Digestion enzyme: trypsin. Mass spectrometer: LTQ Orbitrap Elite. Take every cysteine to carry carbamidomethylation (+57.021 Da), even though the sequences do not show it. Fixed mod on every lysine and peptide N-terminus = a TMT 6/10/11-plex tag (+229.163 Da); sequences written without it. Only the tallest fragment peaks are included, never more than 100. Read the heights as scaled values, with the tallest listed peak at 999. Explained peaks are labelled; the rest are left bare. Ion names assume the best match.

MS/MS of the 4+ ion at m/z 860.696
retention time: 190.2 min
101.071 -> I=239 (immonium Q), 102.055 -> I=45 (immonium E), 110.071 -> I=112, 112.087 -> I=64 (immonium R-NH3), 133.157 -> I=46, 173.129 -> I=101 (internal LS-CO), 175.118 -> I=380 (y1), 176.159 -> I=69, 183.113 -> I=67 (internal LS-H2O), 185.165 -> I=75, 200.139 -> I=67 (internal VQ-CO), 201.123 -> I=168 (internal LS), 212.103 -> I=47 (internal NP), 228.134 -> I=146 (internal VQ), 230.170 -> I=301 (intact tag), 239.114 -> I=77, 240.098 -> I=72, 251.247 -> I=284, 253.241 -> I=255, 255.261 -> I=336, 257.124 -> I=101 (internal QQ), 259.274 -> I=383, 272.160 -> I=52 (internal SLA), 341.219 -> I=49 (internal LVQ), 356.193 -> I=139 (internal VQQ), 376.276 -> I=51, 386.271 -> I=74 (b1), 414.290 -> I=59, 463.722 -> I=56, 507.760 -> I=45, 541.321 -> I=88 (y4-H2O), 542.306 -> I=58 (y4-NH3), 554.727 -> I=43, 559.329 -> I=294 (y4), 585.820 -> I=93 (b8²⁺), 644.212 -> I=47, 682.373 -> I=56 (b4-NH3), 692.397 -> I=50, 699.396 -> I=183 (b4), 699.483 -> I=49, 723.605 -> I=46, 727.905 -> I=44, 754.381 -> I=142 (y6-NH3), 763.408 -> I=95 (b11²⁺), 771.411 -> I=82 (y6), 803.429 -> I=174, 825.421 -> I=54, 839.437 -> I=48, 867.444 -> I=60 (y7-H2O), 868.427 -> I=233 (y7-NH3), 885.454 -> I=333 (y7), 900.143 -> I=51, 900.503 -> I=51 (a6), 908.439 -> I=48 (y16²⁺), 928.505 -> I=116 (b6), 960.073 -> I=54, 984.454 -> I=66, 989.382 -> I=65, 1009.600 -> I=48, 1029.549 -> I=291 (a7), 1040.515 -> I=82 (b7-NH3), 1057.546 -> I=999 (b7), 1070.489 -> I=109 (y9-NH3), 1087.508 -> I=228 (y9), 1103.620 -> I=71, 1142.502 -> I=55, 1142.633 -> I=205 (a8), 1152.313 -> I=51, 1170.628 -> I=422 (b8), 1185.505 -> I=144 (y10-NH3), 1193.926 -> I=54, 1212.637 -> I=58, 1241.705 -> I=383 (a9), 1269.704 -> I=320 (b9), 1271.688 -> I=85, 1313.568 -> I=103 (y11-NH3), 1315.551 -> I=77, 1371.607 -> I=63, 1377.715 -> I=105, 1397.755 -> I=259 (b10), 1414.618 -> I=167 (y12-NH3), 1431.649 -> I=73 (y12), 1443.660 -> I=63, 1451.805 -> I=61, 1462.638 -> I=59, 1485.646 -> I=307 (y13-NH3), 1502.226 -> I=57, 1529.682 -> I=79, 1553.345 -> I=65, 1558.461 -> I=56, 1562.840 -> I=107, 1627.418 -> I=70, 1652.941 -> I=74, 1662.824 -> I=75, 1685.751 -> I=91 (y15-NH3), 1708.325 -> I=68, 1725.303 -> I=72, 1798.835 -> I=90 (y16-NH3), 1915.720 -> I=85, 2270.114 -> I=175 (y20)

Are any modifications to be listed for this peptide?
No, none to report.

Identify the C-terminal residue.
Arginine (R)

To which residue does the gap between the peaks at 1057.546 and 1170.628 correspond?
A difference of 113.082 is observed; it matches leucine or isoleucine (L/I), residue mass 113.084.

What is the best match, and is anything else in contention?
1) RPTDTQELVQQVLSLATQDSDNPDLRDR [0.99]